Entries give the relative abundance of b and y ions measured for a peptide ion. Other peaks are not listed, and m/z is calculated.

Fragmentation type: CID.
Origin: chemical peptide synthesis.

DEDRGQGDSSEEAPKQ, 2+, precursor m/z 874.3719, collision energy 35
```
1376.520 100 = b13
816.858 38 = y15++
1305.483 29 = b12
372.224 27 = y3
752.337 25 = y14++
694.824 24 = y13++
1176.440 14 = b11
758.306 10 = b7
443.261 8 = y4
701.346 8 = y6
1047.459 8 = y10
801.337 7 = b15++
572.304 5 = y5
1601.667 5 = b15
960.365 4 = b9
1232.539 4 = y12
516.205 3 = b4
788.378 3 = y7
275.171 2 = y2
573.226 2 = b5
737.290 2 = b14++
990.437 2 = y9
653.245 1 = b12++
```

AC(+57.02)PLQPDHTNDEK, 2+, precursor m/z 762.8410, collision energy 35
```
955.412 100 = y8
647.307 90 = y11++
570.270 23 = b5
743.332 19 = y6
1249.527 19 = b11
1293.607 18 = y11
727.322 8 = y12++
442.212 7 = b4
606.273 7 = y5
276.155 5 = y2
598.781 4 = y10++
919.409 4 = b8
1020.457 4 = b9
542.239 3 = y9++
625.267 3 = b11++
689.788 3 = b12++
782.350 3 = b7
1083.470 3 = y9
1134.500 3 = b10
329.128 2 = b3
391.182 2 = y3
567.753 2 = b10++
858.359 2 = y7
1196.554 2 = y10
460.208 1 = b8++
478.209 1 = y8++
505.225 1 = y4
1378.569 1 = b12
```

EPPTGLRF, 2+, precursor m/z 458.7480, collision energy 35
```
345.700 100 = y6++
322.187 43 = y2
166.086 14 = y1
435.271 12 = y3
492.293 11 = y4
690.393 9 = y6
376.208 7 = b7++
751.410 6 = b7
593.341 4 = y5
394.227 1 = y7++
```